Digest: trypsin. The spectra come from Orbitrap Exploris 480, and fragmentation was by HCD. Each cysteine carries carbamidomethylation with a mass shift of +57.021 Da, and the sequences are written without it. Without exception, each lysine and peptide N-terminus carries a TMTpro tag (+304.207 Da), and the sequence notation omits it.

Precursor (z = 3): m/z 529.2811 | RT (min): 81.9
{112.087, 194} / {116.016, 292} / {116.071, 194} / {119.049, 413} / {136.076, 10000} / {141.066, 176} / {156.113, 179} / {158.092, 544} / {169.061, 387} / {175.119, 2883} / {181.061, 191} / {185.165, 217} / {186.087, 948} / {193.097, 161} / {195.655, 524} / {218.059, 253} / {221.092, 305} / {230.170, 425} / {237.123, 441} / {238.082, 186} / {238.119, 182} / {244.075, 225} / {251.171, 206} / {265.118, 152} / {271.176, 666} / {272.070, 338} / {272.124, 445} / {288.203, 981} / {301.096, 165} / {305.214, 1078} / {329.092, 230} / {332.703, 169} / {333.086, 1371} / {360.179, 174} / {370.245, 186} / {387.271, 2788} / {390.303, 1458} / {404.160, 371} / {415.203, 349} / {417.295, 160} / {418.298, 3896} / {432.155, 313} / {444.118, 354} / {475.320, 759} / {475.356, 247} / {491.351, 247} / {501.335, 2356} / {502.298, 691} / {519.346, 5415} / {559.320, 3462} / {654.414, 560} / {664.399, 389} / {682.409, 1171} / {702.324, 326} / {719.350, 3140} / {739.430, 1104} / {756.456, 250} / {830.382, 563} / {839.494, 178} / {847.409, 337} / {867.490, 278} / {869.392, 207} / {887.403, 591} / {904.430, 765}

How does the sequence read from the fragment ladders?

Since the precursor at m/z 529.2811 has charge 3+, its neutral mass is 1584.821 Da.

The y ions, taken from the C-terminus, build up from water plus a proton (19.018):
y1 175.119: +156.101 = R
y2 288.203: +113.084 = L/I
y3 387.271: +99.068 = V
y4 502.298: +115.027 = D
y5 559.320: +57.022 = G
y6 719.350: +160.030 = C(+57.02)
y7 847.409: +128.059 = Q
y8 904.430: +57.021 = G
How far from the last y ion to MH+? 681.40 = a gap, not read here

The b series is read from the N-terminus and starts from a proton (1.007):
b1 418.298: +417.291 = L/I with the terminal +304.21
b2 519.346: +101.048 = T
b3 682.409: +163.063 = Y
b4 739.430: +57.021 = G
b5 867.490: +128.060 = Q

Match = ITYGQCGDVLR, mass (calc.) = 1584.825 Da. These steps cannot tell L from I.

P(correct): 0.99
Explained peaks: 175.119: y1, 288.203: y2, 387.271: y3, 502.298: y4, 559.320: y5, 719.350: y6, 360.179: y6²⁺, 847.409: y7, 904.430: y8, 418.298: b1, 519.346: b2, 682.409: b3, 739.430: b4, 867.490: b5, 158.092: y1-NH3, 271.176: y2-NH3, 370.245: y3-NH3, 702.324: y6-NH3, 830.382: y7-NH3, 415.203: y7-H2O²⁺, 887.403: y8-NH3, 501.335: b2-H2O, 664.399: b3-H2O, 390.303: a1, 491.351: a2, 654.414: a3, 839.494: a5, 186.087: int GQ, 193.097: int YG-CO, 218.059: int CG, 221.092: int YG, 237.123: int TY-CO, 265.118: int TY, 272.124: int GDV, 333.086: int CGD, 432.155: int CGDV, 112.087: imm. R-NH3, 136.076: imm. Y, 305.214: whole tag